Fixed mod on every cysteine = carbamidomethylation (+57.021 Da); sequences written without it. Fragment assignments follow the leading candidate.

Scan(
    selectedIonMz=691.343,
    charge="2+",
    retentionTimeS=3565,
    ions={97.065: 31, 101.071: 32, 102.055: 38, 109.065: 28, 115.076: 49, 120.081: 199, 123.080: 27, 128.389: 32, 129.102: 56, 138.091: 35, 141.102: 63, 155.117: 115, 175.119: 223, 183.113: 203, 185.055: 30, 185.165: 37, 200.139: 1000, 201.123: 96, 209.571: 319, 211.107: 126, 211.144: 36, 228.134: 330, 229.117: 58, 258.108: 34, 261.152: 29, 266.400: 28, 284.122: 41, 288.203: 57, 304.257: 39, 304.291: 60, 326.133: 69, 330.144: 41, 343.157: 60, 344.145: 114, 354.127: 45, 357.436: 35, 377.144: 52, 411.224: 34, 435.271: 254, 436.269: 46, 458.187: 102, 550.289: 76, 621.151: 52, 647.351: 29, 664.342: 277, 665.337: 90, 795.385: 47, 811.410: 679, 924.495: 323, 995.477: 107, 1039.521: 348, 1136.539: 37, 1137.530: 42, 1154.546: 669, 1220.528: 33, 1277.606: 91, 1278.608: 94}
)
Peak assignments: 175.12 = y1 +R, 288.20 = y2 +L, 435.27 = y3 +F, 664.34 = y5 +ND, 811.41 = y6 +F, 924.50 = y7 +L, 1039.52 = y8 +D, 1154.55 = y9 +D, 228.13 = b2 +NL, 343.16 = b3 +D, 458.19 = b4 +D, 1136.54 = y9-18, 1137.53 = y9-17, 211.11 = b2-17, 326.13 = b3-17, 200.14 = a2, 201.12 = internal-LD-28, 229.12 = internal-LD, 344.15 = internal-LDD, 377.14 = internal-FND, 120.08 = imm F
Candidate peptides:
1. NLDDLFNDFLR | 0.99
Modified residues: none | Chemical formula: C62H92N16O20 | Intensity explained: 70% | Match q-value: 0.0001 | Precursor neutral mass: 1380.671 Da

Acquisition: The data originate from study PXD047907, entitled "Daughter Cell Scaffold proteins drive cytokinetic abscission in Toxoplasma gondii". The specimen is from Toxoplasma gondii GT1. Recorded for this sample: material: tachyzoites. Digestion protease: trypsin. Data acquired on Q Exactive.